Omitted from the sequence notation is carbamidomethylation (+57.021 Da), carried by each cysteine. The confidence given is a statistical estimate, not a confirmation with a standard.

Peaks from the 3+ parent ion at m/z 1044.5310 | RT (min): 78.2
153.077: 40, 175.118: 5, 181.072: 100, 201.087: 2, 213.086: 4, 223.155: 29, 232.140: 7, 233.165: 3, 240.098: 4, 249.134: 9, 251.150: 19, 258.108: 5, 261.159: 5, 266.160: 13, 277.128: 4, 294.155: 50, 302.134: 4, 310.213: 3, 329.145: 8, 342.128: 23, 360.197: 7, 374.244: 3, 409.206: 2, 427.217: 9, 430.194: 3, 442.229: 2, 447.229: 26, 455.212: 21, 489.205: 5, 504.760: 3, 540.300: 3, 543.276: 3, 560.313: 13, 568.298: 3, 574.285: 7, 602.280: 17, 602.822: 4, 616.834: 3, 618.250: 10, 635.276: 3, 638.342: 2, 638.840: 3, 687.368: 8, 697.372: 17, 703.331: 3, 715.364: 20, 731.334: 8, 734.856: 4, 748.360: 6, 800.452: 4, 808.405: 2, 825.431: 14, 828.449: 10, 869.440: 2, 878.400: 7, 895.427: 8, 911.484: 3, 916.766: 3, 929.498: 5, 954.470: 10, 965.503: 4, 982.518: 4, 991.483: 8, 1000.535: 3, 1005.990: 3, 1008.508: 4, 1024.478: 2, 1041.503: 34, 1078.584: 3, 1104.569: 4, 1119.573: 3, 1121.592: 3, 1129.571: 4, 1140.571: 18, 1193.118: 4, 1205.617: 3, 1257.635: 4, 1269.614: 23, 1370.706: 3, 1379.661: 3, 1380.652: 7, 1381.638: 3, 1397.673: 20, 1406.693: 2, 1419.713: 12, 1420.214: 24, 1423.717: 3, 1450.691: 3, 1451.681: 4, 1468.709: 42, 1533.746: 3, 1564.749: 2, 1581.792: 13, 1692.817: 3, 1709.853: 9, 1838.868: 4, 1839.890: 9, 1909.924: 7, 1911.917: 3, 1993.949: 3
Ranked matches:
* [Carbamyl]-HIPDEIFLLTAEQIAQEVSEQHLSQGR: 99%
Mods: carbamylation on the N-terminus
Formula: C136H215N39O46
Precursor mass error: +0.9 ppm
Taxon: Homo sapiens
Neutral mass: 3130.571 Da
Matched peaks: y1 at 175.12 | y2 at 232.14 | y3 at 360.20 | y4 at 447.23 | y5 at 560.31 | y6 at 697.37 | y7 at 825.43 | y8 at 954.47 | y9 at 1041.50 | y10 at 1140.57 | y11 at 1269.61 | y12 at 1397.67 | y13 at 1468.71 | y13^2 at 734.86 | y14 at 1581.79 | y15 at 1709.85 | y17 at 1909.92 | y18^2 at 1005.99 | y25^2 at 1419.71 | b1 at 181.07 | b2 at 294.16 | b5 at 635.28 | b6 at 748.36 | b7 at 895.43 | b8 at 1008.51 | b8^2 at 504.76 | b9 at 1121.59 | y7-NH3 at 808.41 | y9-NH3 at 1024.48 | y12-H2O at 1379.66 | y12-NH3 at 1380.65 | y13-H2O at 1450.69 | y13-NH3 at 1451.68 | y15-NH3 at 1692.82 | y18-NH3 at 1993.95 | b10-H2O^2 at 602.82 | b11-H2O^2 at 638.34 | b13-NH3 at 1533.75 | a1 at 153.08 | a2 at 266.16 | int(AE) at 201.09 | int(PD) at 213.09 | int(HL-CO) at 223.16 | int(IF-CO) at 233.17 | int(EQ-H2O) at 240.10 | int(HL) at 251.15 | int(EQ) at 258.11 | int(IF) at 261.16 | int(TAE) at 302.13 | int(AEQ) at 329.15 | int(PDE) at 342.13 | int(IFL) at 374.24 | int(TAEQ) at 430.19 | int(AEQI) at 442.23 | int(IPDE) at 455.21 | int(PDEIF) at 602.28 | int(PDEIFL) at 715.36 | b11-H2O^2 isotope at 638.84 | y25^2 isotope at 1420.21

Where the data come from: Organism of origin: Homo sapiens. The sample was digested using trypsin. Fragmentation = HCD.